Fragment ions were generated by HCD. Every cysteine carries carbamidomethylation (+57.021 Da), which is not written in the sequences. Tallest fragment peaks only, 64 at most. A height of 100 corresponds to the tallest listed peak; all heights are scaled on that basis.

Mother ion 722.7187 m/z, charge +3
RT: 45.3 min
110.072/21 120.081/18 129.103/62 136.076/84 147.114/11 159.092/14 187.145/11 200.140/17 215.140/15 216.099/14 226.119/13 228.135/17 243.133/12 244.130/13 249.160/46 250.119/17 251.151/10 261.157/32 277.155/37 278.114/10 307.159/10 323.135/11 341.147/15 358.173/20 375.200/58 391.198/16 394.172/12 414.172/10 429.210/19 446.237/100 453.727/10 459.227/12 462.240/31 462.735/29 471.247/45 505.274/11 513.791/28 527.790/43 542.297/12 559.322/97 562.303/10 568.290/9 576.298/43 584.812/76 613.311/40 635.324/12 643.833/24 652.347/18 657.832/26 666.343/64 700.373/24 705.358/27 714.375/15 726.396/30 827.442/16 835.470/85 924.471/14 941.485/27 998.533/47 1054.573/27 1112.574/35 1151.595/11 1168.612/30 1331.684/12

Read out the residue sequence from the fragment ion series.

The neutral mass calculated from the precursor m/z 722.7187 and charge 3+ is 2165.134 Da.

y series, C-terminal end first, starting from the mass of water plus a proton (19.018):
y1 147.114: +128.096 = K
y2 261.157: +114.043 = N
y3 375.200: +114.043 = N
y4 446.237: +71.037 = A
y5 559.322: +113.085 = L/I
y7 835.470: +276.148 = possibly L/I + Y
y8 998.533: +163.063 = Y
y9 1112.574: +114.041 = N
From the final y ion to the full peptide (MH+): 1053.57 = an unread stretch

b ions, from the N-terminus, starting at a proton (1.007):
b2 200.140: +199.133 = possibly A + K
b ion 613.311: +413.171 = an unread stretch
b ion 726.396: +113.085 = L/I
b ion 827.442: +101.046 = T
b ion 941.485: +114.043 = N
b ion 1054.573: +113.088 = L/I
b ion 1168.612: +114.039 = N
b ion 1331.684: +163.072 = Y

Reading, N- to C-terminus: [199.133][413.171]LTNLNY[276.148]LANNK (unresolved stretches are given as masses). Each L may be isoleucine.

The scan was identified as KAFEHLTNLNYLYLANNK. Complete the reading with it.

199.133 Da is KA, whose residues add up to 199.132.
413.171 Da is FEH, whose residues add up to 413.170.
276.148 Da is LY, whose residues add up to 276.147.
Its calculated mass is 2165.127 Da, and the precursor gives 2165.134.

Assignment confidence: 99%
Fragment annotation: {"imm(H)": 110.07, "imm(F)": 120.08, "y1-H2O": 129.10, "imm(Y)": 136.08, "y1": 147.11, "int. LT-CO": 187.15, "b2": 200.14, "int. LT": 215.14, "int. TN": 216.10, "int. NL": 228.14, "y2-NH3": 244.13, "int. YL-CO": 249.16, "int. NY-CO": 250.12, "int. HL": 251.15, "y2": 261.16, "int. YL": 277.16, "int. NY": 278.11, "b5(2+)": 307.16, "y3-NH3": 358.17, "y3": 375.20, "int. LNY": 391.20, "y4-NH3": 429.21, "y4": 446.24, "b4-NH3": 459.23, "b8-H2O(2+)": 462.24, "b8-NH3(2+)": 462.74, "b8(2+)": 471.25, "b9(2+)": 527.79, "y5-NH3": 542.30, "y5": 559.32, "b10-NH3(2+)": 576.30, "b10(2+)": 584.81, "b5": 613.31, "b11-NH3(2+)": 657.83, "b11(2+)": 666.34, "y6-NH3": 705.36, "b12-NH3(2+)": 714.38, "b6": 726.40, "b7": 827.44, "y7": 835.47, "b8": 941.49, "y8": 998.53, "b9": 1054.57, "y9": 1112.57, "b10-NH3": 1151.60, "b10": 1168.61, "b11": 1331.68}